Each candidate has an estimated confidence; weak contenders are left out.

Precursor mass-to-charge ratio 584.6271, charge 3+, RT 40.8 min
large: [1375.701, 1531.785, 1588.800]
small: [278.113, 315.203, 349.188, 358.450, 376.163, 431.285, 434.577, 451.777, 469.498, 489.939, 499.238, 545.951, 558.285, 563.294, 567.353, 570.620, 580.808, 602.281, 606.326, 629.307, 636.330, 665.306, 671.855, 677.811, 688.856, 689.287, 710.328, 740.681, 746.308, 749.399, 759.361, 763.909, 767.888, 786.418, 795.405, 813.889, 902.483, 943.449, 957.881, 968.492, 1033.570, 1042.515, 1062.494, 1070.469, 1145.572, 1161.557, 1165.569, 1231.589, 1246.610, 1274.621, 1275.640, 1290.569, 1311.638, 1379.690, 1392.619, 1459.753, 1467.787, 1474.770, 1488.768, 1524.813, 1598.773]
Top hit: YGGVTNM(ox)LDRLSNPAK
ID confidence: 90%
Chemical formula: C74H122N22O25S
Error: -4.4 ppm
Bond coverage: 6 of 15
Neutral mass: 1750.859 Da
Residues whose order the peaks leave open: T5-N6, M7-N13, P14-K16
Annotation:
* 278.113 = b3
* 315.203 = y3
* 563.294 = p-CH4SO^3
* 580.808 = y10^2
* 759.361 = b14-NH3^2
* 1375.701 = y12
* 1467.787 = y14-CH4SO
* 1474.770 = y13
* 1524.813 = y15-CH4SO
* 1531.785 = y14
* 1588.800 = y15

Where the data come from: Cleavage enzyme: trypsin. The mass spectrometer used for acquisition was timsTOF Pro.